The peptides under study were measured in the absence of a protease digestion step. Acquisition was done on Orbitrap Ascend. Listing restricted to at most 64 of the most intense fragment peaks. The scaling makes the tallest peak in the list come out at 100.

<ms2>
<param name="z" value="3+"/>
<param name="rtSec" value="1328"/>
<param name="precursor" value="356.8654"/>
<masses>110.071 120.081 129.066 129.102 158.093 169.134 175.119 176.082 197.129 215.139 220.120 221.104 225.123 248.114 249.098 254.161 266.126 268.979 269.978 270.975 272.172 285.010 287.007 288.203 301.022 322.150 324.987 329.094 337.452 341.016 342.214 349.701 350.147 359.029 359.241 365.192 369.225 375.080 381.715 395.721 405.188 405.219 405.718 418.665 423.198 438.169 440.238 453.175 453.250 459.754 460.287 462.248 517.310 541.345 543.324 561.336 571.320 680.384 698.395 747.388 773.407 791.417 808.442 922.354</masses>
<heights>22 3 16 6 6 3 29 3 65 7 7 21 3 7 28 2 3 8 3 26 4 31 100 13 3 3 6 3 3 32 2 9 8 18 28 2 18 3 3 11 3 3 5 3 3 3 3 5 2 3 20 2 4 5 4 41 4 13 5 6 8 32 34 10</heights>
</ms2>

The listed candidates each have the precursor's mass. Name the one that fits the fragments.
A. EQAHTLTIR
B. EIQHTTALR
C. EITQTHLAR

Answer: B
How many b and y ions does each candidate match? 2 for A, 7 for B and 2 for C.

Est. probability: 99%
Peaks accounted for: y5 at 561.336, y7-H2O at 808.442, y1 at 175.119, y3 at 359.241, Imm-H at 110.071, y4 at 460.287, y6-H2O at 680.384, y2 at 288.203, y6++ at 349.701, a2 at 215.139, y1-NH3 at 158.093, y6 at 698.395, y5-H2O at 543.324, b2-H2O at 225.123, y7-NH3++ at 405.219, y3-NH3 at 342.214